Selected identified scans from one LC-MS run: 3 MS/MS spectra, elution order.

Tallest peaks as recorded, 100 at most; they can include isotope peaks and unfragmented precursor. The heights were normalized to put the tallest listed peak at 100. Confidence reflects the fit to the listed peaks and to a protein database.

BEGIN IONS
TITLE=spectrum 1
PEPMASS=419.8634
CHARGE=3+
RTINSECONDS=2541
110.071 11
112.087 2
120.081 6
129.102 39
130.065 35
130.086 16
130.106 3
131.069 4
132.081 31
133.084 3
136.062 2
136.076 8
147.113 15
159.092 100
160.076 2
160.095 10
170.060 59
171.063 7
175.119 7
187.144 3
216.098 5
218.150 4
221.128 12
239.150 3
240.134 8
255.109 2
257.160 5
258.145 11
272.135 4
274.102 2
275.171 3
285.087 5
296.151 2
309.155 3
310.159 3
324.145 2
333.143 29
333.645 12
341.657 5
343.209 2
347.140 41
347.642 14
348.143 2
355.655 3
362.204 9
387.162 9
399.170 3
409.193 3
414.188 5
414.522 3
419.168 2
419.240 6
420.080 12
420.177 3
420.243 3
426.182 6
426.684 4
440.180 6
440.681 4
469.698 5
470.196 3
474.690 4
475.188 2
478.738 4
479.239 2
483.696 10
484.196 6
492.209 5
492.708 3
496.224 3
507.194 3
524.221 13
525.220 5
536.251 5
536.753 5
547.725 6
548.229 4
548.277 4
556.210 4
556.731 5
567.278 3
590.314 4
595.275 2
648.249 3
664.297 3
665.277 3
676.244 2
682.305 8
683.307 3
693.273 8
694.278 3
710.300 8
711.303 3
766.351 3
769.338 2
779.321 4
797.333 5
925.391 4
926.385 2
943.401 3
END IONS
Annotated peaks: y1 +K (147.113), y2 +Q (275.171), y3 +S (362.204), y4 +W (548.277), y7²⁺ +DRH (478.738), y8²⁺ +D (536.251), b5 (710.300), b5²⁺ (355.655), b7²⁺ +WS (492.209), y1-H2O (129.102), y1-NH3 (130.086), y2-H2O (257.160), y2-NH3 (258.145), b4-NH3 (556.210), b5-NH3 (693.273), b5-NH3²⁺ (347.140), b6-NH3²⁺ (440.180), b7-NH3²⁺ (483.696), b8-NH3²⁺ (547.725), a5 (682.305), prec-NH3³⁺ (414.188), int DDR (387.162), int DRH (409.193), int DDRH (524.221), int RHWS (567.278), int DRHW (595.275), H immonium (110.071), R-NH3 immonium (112.087), W immonium (159.092), y1-H2O isotope (130.106), W immonium isotope (160.095), b5-NH3²⁺ isotope (347.642), b5-NH3²⁺ 2nd isotope (348.143), prec-NH3³⁺ isotope (414.522), b6-NH3²⁺ isotope (440.681), y7²⁺ isotope (479.239), b7-NH3²⁺ isotope (484.196), b7²⁺ isotope (492.708), int DDRH isotope (525.220), y8²⁺ isotope (536.753), b8-NH3²⁺ isotope (548.229), a5 isotope (683.307), b5-NH3 isotope (694.278), b5 isotope (711.303)
Potential peptides:
1) WDDRHWSQK | 99%
Intensity explained: 53% | Cleavages seen: 6 of 8 | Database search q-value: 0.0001

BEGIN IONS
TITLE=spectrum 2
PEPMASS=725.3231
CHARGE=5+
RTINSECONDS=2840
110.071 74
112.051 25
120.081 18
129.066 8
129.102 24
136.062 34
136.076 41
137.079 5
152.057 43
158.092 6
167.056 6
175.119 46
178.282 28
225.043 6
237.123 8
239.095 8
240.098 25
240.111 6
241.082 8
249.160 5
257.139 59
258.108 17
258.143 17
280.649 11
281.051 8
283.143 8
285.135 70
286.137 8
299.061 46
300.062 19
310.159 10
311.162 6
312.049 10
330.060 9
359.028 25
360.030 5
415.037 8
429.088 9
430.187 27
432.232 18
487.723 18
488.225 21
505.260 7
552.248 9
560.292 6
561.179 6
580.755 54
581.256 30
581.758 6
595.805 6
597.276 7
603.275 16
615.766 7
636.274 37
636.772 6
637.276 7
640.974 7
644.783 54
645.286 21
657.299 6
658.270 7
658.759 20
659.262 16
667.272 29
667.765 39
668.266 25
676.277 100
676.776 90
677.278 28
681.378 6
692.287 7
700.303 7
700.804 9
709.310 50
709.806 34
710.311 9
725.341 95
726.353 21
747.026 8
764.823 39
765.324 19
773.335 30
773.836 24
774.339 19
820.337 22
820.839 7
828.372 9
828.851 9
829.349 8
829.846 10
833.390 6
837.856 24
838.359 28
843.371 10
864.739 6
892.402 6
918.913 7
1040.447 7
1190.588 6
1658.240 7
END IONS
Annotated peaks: y1 +R (175.119), y4 +RND (560.292), y4²⁺ (280.649), y8²⁺ (487.723), y9²⁺ +E (552.248), y10²⁺ +G (580.755), y11²⁺ +Q (644.783), y11³⁺ (430.187), y12²⁺ +E (709.310), y13²⁺ +Q (773.335), y14²⁺ +E (837.856), b2 +HF (285.135), b8 (1040.447), y1-NH3 (158.092), y7-NH3 (843.371), y11-NH3²⁺ (636.274), y12-H2O²⁺ (700.303), y13-NH3²⁺ (764.823), y14-H2O²⁺ (828.851), b13-NH3²⁺ (828.372), b27-H2O²⁺ (1658.240), a2 (257.139), int EQ-H2O (240.098), int EQ (258.108), int KE (258.143), H immonium (110.071), F immonium (120.081), Y immonium (136.076), Y immonium isotope (137.079), b2 isotope (286.137), y8²⁺ isotope (488.225), y10²⁺ isotope (581.256), y10²⁺ 2nd isotope (581.758), y11-NH3²⁺ isotope (636.772), y11-NH3²⁺ 2nd isotope (637.276), y11²⁺ isotope (645.286), y12-H2O²⁺ isotope (700.804), y12²⁺ isotope (709.806), y12²⁺ 2nd isotope (710.311), y13-NH3²⁺ isotope (765.324), y13²⁺ isotope (773.836), y13²⁺ 2nd isotope (774.339), y14-H2O²⁺ isotope (829.349), y14-H2O²⁺ 2nd isotope (829.846), y14²⁺ isotope (838.359)
Potential peptides:
1) HFYTFTNEHHKETYIEQEQGENANDRNDR | 90%
Intensity explained: 51% | Cleavages seen: 11 of 28 | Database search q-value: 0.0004

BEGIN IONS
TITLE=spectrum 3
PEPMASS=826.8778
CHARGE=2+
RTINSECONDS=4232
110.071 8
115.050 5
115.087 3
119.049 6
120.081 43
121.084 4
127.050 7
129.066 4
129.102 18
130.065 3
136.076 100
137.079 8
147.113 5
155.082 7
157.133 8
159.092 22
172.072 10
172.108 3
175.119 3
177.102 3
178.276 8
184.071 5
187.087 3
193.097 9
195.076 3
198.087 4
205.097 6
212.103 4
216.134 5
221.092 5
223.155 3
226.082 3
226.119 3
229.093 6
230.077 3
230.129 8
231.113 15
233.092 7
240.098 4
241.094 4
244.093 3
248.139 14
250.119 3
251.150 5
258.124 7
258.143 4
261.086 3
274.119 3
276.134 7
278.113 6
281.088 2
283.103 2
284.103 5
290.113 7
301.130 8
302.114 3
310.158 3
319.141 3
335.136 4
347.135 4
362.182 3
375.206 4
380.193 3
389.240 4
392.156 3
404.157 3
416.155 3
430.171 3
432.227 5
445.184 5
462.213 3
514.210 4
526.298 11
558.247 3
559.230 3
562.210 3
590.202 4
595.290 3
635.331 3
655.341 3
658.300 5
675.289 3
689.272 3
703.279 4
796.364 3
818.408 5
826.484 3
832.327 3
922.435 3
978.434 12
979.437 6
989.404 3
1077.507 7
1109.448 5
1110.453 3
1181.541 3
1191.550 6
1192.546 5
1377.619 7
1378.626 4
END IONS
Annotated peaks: y1 +K (147.113), y3 +LE (389.240), y4 +H (526.298), y5 +E (655.341), y6 +Y (818.408), y7 +C[Carbamidomethyl] (978.434), y8 +V (1077.507), y9 +N (1191.550), b2 +QF (276.134), b3 +W (462.213), y1-H2O (129.102), y2-H2O (258.143), b2-H2O (258.124), b3-NH3 (445.184), b4-H2O (558.247), b4-NH3 (559.230), b5-NH3 (658.300), b8-H2O (1109.448), a2 (248.139), int HL-CO (223.155), int HL (251.150), int WN (301.130), int EHL-H2O (362.182), int EHL (380.193), int YEH (430.171), int C[Carbamidomethyl]YEH (590.202), H immonium (110.071), F immonium (120.081), Y immonium (136.076), W immonium (159.092), F immonium isotope (121.084), Y immonium isotope (137.079), y7 isotope (979.437), b8-H2O isotope (1110.453), y9 isotope (1192.546)
Potential peptides:
1) QFWNVC[Carbamidomethyl]YEHLEK | 99%
Intensity explained: 55% | Cleavages seen: 9 of 11 | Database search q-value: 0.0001

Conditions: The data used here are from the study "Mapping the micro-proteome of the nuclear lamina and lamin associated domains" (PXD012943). This sample is of Mus musculus origin. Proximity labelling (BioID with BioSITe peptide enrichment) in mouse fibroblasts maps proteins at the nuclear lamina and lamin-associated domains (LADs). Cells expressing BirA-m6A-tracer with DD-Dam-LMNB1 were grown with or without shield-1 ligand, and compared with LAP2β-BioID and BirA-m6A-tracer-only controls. Protease used: trypsin. Which instrument and fragmentation? LTQ Orbitrap and HCD.